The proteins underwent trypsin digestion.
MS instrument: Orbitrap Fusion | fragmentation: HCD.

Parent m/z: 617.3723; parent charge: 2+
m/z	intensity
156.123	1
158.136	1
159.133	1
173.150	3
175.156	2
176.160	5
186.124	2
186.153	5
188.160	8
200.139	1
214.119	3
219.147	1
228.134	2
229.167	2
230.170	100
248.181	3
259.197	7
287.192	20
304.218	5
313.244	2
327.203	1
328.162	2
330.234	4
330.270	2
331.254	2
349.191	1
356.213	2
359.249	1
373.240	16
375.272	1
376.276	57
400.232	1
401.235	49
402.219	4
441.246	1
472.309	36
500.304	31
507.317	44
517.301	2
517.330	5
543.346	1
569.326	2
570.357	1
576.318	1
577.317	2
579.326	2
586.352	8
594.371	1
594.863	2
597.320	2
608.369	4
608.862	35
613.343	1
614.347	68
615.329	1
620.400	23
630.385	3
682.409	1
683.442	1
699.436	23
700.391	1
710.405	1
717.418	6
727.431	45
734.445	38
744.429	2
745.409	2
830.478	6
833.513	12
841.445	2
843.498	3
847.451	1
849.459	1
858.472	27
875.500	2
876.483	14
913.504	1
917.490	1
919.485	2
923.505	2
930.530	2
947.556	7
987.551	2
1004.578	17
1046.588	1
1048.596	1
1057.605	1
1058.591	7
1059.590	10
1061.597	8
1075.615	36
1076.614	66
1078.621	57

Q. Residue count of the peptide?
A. Number of residues: 7.

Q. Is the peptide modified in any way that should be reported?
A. Yes, the peptide has a TMT 6/10/11-plex tag on the N-terminus and a TMT 6/10/11-plex tag on K7.

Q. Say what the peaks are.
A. 186.12 = NV-CO internal; 200.14 = NL-CO internal; 214.12 = NV internal; 228.13 = NL internal; 230.17 = tag ion; 259.20 = a(1); 287.19 = b(1); 327.20 = VNL internal; 328.16 = NVN internal; 359.25 = y(1)-NH3; 373.24 = a(2); 376.28 = y(1); 401.24 = b(2); 441.25 = NVNL internal; 472.31 = a(3); 500.30 = b(3); 507.32 = y(2); 586.35 = a(4); 597.32 = b(4)-NH3; 608.37 = prec-H2O++; 608.86 = prec-NH3++; 614.35 = b(4); 620.40 = y(3); 699.44 = a(5); 710.41 = b(5)-NH3; 717.42 = y(4)-NH3; 727.43 = b(5); 734.45 = y(4); 830.48 = a(6); 833.51 = y(5); 841.45 = b(6)-NH3; 858.47 = b(6); 930.53 = y(6)-NH3; 947.56 = y(6)

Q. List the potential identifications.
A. [+229.1629]-GNVNLMK[+229.1629] [near certain, 99%]

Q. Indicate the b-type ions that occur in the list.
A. b1, b2, b3, b4, b5 and b6.